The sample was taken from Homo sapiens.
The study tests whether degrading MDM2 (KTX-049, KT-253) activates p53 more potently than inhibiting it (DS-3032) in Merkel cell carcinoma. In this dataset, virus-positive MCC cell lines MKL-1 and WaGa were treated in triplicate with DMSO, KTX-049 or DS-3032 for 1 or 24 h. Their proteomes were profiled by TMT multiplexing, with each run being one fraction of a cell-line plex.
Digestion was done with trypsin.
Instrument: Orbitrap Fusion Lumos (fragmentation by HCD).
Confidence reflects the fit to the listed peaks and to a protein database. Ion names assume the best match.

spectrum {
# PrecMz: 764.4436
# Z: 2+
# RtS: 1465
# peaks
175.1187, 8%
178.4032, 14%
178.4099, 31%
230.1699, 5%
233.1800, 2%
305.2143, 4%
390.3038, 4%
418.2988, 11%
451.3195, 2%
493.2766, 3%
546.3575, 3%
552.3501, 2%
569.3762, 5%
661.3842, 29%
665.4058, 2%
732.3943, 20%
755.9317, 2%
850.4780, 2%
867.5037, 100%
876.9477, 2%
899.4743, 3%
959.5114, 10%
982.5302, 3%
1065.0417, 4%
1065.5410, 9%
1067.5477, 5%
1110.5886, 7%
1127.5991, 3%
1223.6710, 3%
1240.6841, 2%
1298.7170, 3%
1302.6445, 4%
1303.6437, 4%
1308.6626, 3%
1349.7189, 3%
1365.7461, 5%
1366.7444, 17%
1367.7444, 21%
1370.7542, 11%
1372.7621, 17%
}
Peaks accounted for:
  175.12 y1
  569.38 y5
  867.50 y8
  982.53 y9
  1110.59 y10
  418.30 b1
  546.36 b2
  661.38 b3
  959.51 b6
  1127.60 b8
  1240.68 b9
  552.35 y5-NH3
  850.48 y8-NH3
  390.30 a1
  755.93 p-NH3++
  305.21 tag ion
Hits:
* (+304.21)-LQDPSNPAIIR, 99%
Modified residues: a TMTpro tag on the N-terminus
Formula: C61[13C]7H115N17[15N]2O20
Theoretical neutral mass: 1526.8741 Da
Error: -1.0 ppm
Share of listed intensity explained: 50%
Cleavages seen: 7 of 10
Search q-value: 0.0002
Order not shown by the fragments: P4-N6, P7-A8